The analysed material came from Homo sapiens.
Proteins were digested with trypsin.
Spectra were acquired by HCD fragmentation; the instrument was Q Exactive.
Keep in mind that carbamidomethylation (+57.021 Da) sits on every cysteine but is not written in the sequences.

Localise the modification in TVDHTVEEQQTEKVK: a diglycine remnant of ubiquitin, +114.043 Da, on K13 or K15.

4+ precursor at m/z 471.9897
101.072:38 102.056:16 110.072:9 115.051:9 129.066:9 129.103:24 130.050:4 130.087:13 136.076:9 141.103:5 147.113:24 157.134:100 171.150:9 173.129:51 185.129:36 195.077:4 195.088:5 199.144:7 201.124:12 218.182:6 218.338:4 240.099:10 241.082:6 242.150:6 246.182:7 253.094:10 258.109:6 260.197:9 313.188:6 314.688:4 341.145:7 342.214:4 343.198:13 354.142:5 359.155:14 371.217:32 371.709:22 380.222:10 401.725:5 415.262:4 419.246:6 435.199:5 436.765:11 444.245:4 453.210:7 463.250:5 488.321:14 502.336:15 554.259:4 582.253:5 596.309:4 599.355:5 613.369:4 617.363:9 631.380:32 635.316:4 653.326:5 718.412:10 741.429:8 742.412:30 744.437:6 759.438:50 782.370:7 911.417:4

The modified site is K13, giving TVDHTVEEQQTEK(+114.04)VK. The fragment evidence, y1 at 147.113 and y2 at 246.182, agrees with K13 but not with K15.

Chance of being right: 99%
Fragment assignments:
imm(Q): 101.072
imm(E): 102.056
imm(H): 110.072
y1-H2O: 129.103
y1-NH3: 130.087
y1: 147.113
a2: 173.129
b2: 201.124
y2: 246.182
int QTE-H2O: 341.145
int DHT: 354.142
int QTE: 359.155
b4-H2O: 435.199
b4: 453.210
y3: 488.321
b5: 554.259
y4-H2O: 599.355
y4: 617.363
b6-H2O: 635.316
b6: 653.326
y5: 718.412
b7: 782.370
b8: 911.417